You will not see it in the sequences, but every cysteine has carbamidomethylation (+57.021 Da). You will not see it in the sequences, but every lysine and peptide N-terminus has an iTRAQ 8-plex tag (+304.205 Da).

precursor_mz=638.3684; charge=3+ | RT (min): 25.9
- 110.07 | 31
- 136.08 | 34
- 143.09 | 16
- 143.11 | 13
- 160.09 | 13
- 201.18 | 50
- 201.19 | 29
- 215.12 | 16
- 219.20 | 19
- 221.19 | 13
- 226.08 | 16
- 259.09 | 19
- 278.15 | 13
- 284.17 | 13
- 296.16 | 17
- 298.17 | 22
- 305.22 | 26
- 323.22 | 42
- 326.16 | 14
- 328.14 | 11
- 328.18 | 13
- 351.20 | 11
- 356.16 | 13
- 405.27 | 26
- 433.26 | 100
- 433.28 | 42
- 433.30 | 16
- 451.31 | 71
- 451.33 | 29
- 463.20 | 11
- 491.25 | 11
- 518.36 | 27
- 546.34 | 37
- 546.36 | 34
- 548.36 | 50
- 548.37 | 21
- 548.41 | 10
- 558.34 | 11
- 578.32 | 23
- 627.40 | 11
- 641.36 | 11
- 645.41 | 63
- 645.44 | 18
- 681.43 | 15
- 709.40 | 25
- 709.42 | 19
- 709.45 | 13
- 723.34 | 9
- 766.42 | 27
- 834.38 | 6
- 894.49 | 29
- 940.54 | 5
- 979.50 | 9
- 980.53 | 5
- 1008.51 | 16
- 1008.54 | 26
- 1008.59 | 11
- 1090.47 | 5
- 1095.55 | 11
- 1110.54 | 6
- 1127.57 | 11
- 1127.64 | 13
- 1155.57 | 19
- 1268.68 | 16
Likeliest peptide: QIYGQNFIPPK [0.98]
Modifications: only the fixed ones; Theoretical neutral mass: 1912.1032 Da; Error: -10.4 ppm; Backbone bonds with an ion: 7 of 10; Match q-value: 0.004; Taxon: Rattus norvegicus; Precursor neutral mass: 1912.083 Da
What each peak is:
136.08	Imm-Y
305.22	whole tag
323.22	y(3)++
405.27	a(1)
433.28	b(1)
463.20	int(YGQN)
518.36	a(2)
546.36	b(2)
548.37	y(2)
681.43	a(3)
709.42	b(3)
894.49	b(5)
1008.54	b(6)
1268.68	b(8)

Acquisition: Sample from Rattus norvegicus. Sample details: strain: Sprague-Dawley; material: whole brain tissue; time: 24 h after surgery; mixed groups: cecal ligation and puncture sepsis and sham surgery. Enzyme: trypsin. Source instrument: TripleTOF 5600.